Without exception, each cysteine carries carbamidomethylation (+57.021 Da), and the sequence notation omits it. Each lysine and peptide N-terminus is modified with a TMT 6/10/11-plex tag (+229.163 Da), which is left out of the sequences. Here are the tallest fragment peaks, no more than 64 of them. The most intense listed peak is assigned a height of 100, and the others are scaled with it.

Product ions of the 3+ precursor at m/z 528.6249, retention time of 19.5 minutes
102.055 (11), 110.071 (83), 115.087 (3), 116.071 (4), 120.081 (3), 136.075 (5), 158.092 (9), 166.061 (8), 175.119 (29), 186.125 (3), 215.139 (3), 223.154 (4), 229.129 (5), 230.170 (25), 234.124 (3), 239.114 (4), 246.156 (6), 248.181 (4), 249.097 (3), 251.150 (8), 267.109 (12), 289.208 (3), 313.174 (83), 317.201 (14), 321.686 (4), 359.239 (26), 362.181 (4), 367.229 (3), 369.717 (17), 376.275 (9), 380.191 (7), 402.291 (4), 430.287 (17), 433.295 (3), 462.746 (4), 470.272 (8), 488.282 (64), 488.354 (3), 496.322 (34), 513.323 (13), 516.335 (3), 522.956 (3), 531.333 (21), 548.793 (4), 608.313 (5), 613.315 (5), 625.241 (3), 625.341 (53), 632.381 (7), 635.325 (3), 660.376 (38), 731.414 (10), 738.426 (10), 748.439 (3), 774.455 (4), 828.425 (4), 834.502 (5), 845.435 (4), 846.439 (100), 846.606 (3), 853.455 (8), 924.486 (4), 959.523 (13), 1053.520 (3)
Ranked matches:
* SLTEADIHELAR, 99%
Intensity explained: 86%
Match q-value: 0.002
Protein's organism: Gallus gallus
Measured neutral mass: 1582.853 Da
Specificity: one end was not made by the enzyme
Residues the ladder does not order: none
Fragment matches:
175.119 → y1 +R
246.156 → y2 +A
359.239 → y3 +L
488.282 → y4 +E
625.341 → y5 +H
313.174 → y5++
738.426 → y6 +I
369.717 → y6++
853.455 → y7 +D
924.486 → y8 +A
462.746 → y8++
1053.520 → y9 +E
317.201 → b1 +S
430.287 → b2 +L
531.333 → b3 +T
660.376 → b4 +E
731.414 → b5 +A
846.439 → b6 +D
959.523 → b7 +I
548.793 → b8++ +H
613.315 → b9++ +E
158.092 → y1-NH3
229.129 → y2-NH3
470.272 → y4-H2O
608.313 → y5-NH3
513.323 → b3-H2O
828.425 → b6-H2O
289.208 → a1
402.291 → a2
632.381 → a4
215.139 → internal-LT
223.154 → internal-IH-CO
239.114 → internal-HE-CO
249.097 → internal-HE-H2O
251.150 → internal-IH
267.109 → internal-HE
362.181 → internal-IHE-H2O
380.191 → internal-IHE
102.055 → imm E
110.071 → imm H
230.170 → cleaved tag

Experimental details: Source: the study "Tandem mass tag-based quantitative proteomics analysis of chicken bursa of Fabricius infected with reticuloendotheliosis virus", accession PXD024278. Species: Gallus gallus. enzyme=trypsin. The spectra come from Q Exactive Plus, and fragmentation was by HCD.